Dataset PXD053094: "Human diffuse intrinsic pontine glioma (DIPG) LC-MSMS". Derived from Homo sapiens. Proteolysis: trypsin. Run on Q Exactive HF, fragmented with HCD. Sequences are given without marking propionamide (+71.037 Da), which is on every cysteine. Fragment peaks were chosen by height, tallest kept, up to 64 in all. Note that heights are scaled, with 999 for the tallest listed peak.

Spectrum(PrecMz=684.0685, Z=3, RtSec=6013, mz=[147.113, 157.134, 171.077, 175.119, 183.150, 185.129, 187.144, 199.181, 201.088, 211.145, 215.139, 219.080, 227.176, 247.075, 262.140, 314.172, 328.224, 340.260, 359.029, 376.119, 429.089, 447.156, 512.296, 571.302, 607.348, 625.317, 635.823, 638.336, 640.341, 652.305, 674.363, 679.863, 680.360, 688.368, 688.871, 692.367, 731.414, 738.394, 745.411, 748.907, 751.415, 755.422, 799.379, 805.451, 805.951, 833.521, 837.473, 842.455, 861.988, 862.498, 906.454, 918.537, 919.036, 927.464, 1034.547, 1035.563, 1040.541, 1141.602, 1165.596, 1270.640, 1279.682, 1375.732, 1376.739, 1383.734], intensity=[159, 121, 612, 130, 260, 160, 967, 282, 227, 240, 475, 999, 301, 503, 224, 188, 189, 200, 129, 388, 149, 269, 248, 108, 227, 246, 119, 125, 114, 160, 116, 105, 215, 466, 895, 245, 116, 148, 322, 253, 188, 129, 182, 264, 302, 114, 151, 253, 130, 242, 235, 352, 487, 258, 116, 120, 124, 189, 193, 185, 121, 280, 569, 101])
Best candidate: TILLLLLETLGDKDHSIR (99%)
Molecular formula: C92H160N24O28
Calculated mass: 2049.1834 Da
Precursor error: +0.1 ppm
Explained intensity: 34%
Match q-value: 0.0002
Protein match: CLIP-associating protein 1 (CLASP1, Q7Z460)
Location: 1346-1363
Taxon: Homo sapiens
Ions assigned:
y1: 175.119
y4: 512.296
y6: 755.422
y8: 927.464
y9: 1040.541
y10: 1141.602
y10++: 571.302
y11: 1270.640
y11++: 635.823
y12: 1383.734
y12++: 692.367
y13++: 748.907
y14++: 805.451
y15++: 861.988
y16++: 918.537
b2: 215.139
b3: 328.224
y6-NH3: 738.394
a2: 187.144
ILL internal: 340.260
y14++ 13C: 805.951
y16++ 13C: 919.036